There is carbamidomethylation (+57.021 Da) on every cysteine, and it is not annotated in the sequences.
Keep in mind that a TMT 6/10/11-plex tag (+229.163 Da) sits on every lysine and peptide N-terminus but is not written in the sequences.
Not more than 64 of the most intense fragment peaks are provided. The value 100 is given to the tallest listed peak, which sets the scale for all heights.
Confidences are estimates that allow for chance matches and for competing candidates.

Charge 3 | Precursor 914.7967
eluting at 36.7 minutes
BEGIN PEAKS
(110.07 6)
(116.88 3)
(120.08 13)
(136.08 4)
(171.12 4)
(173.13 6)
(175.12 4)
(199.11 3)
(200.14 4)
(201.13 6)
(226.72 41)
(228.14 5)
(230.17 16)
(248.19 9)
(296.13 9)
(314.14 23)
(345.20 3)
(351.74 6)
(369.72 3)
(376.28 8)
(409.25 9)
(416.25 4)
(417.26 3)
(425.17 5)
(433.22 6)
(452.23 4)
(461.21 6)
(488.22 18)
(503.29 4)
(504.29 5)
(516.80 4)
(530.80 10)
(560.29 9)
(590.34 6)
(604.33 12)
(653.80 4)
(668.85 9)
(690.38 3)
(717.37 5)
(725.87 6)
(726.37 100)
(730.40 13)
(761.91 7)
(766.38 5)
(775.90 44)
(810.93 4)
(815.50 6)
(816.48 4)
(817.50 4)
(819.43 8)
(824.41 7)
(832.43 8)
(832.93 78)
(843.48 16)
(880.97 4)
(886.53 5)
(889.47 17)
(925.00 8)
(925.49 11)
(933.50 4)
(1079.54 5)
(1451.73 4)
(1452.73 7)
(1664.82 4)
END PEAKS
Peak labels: {"766.38": "y7+", "351.74": "b2++", "817.50": "b3+", "409.25": "b3++", "530.80": "b5++", "604.33": "b6++", "668.85": "b7++", "1451.73": "b8+", "726.37": "b8++", "775.90": "b9++", "832.93": "b10++", "889.47": "b11++", "925.00": "b12++", "201.13": "y2-H2O+", "717.37": "b8-H2O++", "824.41": "b10-NH3++", "171.12": "int PT-CO", "199.11": "int PT", "200.14": "int NI-CO", "228.14": "int NI", "296.13": "int PTD-H2O", "314.14": "int PTD", "461.21": "int PTDF", "120.08": "imm F", "230.17": "tag ion", "925.49": "b12++ isotope"}
Putative IDs:
  KDDNEFEDVNIAQPTDFSLS [0.99]
Modifications: only the fixed ones; Elemental formula: C114[13C]8H186N26[15N]2O43; Theoretical neutral mass: 2741.3438 Da; Precursor error: +8.9 ppm; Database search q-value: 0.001; Measured neutral mass: 2741.368 Da

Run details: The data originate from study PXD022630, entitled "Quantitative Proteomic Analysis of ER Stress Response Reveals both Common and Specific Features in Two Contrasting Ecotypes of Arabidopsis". The biological material was derived from Arabidopsis thaliana. The study compares the proteome response to endoplasmic reticulum stress, induced by tunicamycin, in seedlings of two Arabidopsis ecotypes (Col and Ler) differing in stress sensitivity, with a bzip28 bzip60 double mutant in the Col background as a further control. Untreated and treated seedlings were analysed in three biological replicates using TMT isobaric labelling, so each run holds a mix of conditions. Experimental condition: material: whole seedlings. Digested with trypsin. Setup: Q Exactive, HCD.